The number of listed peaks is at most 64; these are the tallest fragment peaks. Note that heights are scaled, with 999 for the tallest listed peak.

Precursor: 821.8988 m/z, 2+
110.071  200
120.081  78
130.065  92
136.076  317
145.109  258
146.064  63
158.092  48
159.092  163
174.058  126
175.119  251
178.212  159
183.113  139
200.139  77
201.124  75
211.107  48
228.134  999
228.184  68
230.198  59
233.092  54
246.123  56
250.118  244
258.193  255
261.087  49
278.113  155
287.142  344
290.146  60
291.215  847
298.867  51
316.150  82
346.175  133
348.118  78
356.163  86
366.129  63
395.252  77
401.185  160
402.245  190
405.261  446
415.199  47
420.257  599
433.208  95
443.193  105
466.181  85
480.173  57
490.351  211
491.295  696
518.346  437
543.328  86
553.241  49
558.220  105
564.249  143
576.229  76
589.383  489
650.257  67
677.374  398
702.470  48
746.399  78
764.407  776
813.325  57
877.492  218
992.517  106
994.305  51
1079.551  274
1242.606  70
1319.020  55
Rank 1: (ac)-MLNYSDISWAEK(itraq4) (prob. 99%)
Chemical formula: C71[13C]3H111N16[15N]O23S
Cleavages seen: 11 of 11
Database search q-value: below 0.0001
Measured neutral mass: 1641.783 Da
Annotated peaks:
ion	m/z
int(LN)	228.13
y1+	291.22
y5+	764.41
y3+	491.30
y2+	420.26
y4+	677.37
b2+	287.14
Y immonium	136.08
y8+	1079.55
cleaved tag	145.11
int(NY-CO)	250.12
y6+	877.49
y2-H2O+	402.25
W immonium	159.09
b3+	401.19
int(NY)	278.11
b4+	564.25
int(IS-H2O)	183.11
b1+	174.06
y7+	992.52
int(SDI)	316.15
int(YSD-H2O)	348.12
y5-H2O+	746.40
int(LN-CO)	200.14
int(IS)	201.12
y9+	1242.61
a1+	146.06
int(YSD)	366.13
int(NYSD)	480.17

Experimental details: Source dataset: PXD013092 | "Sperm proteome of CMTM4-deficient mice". The specimen is from Mus musculus. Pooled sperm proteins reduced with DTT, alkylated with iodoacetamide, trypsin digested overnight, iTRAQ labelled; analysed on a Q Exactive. Recorded for this sample: material: sperm; itraq mix: Cmtm4 knockout and wild type. Digestion: trypsin. Mass spectrometer used: Q Exactive.